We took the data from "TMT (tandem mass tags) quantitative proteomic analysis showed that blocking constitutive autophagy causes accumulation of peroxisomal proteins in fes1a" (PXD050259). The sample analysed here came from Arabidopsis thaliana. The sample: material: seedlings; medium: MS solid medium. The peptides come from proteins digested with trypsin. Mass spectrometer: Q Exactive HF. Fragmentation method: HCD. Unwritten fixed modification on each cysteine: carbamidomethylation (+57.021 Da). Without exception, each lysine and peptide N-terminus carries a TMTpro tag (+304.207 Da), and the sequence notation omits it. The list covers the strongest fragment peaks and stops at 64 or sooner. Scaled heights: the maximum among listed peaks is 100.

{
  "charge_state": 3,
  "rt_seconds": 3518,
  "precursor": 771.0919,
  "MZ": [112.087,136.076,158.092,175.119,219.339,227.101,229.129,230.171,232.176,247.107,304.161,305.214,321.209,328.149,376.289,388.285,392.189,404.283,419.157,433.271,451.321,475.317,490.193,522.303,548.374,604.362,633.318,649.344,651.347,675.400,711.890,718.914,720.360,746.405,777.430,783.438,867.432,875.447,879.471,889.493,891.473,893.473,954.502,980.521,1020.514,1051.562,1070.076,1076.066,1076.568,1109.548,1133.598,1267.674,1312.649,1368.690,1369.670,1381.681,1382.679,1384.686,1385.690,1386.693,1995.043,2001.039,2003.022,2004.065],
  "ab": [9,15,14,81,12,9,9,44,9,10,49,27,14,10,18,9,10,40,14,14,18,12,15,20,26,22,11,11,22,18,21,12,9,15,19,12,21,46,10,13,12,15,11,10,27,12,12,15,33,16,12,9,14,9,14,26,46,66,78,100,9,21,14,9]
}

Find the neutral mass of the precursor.
Applying (m/z − 1.00728) × 3 yields 2310.254 Da.

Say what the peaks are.
mz,ion
112.087,R-17 immonium
158.092,y1-17
175.119,y1
304.161,y2
305.214,cleaved tag
376.289,a1
404.283,b1
475.317,b2
604.362,b3
633.318,y5
675.400,b4
711.890,y9(2+)
718.914,b8(2+)
746.405,y6
783.438,b9(2+)
875.447,y7
889.493,b6
954.502,y14(2+)

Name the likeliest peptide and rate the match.
* VAEAVDKDELTVEER, probability 0.99
Probably mixed in: QSELEEIYAR (2+, m/z 771.41): y4 522.303, b3 649.344, y5 651.347, b5 891.473, y7 893.473, b6 1020.514, y9 1109.548, b7 1133.598